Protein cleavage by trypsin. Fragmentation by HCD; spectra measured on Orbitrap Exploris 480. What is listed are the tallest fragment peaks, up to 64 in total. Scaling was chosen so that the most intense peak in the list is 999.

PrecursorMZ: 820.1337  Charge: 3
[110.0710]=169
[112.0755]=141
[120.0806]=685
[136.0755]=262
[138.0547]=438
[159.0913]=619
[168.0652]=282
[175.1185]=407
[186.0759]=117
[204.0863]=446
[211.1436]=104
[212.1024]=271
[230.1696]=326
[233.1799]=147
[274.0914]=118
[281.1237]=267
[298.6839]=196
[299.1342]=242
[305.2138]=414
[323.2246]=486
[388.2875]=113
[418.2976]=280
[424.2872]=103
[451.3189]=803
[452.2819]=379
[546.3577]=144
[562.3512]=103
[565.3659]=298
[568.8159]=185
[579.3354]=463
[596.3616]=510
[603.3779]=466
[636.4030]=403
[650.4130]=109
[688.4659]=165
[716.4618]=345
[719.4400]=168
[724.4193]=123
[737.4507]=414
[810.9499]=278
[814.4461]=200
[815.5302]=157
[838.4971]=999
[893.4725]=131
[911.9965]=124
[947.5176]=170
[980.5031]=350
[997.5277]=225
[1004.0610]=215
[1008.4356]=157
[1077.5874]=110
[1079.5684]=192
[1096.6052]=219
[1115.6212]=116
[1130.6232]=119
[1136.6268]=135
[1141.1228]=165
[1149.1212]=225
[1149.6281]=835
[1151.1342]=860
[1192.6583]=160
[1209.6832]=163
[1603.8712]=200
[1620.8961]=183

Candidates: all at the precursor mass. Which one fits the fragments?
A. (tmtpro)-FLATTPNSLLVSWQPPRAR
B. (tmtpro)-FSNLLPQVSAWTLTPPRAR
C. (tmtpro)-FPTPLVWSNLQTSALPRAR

(tmtpro)-FLATTPNSLLVSWQPPRAR, listed as A.

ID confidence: 99%
Marked peaks:
ion	m/z
y1	175.12
y5	596.36
y5++	298.68
y6	724.42
y8	997.53
y9	1096.61
y10	1209.68
y14	1620.90
y14++	810.95
y16++	912.00
y17++	947.52
y18++	1004.06
b1	452.28
b2	565.37
b3	636.40
b4	737.45
b5	838.50
b8	1136.63
y5-NH3	579.34
y7-NH3	893.47
y8-NH3	980.50
y9-NH3	1079.57
y10-NH3	1192.66
y14-NH3	1603.87
b4-H2O	719.44
a1	424.29
int PN	212.10
int PNS-H2O	281.12
int PNS	299.13
imm F	120.08
imm W	159.09
whole tag	305.21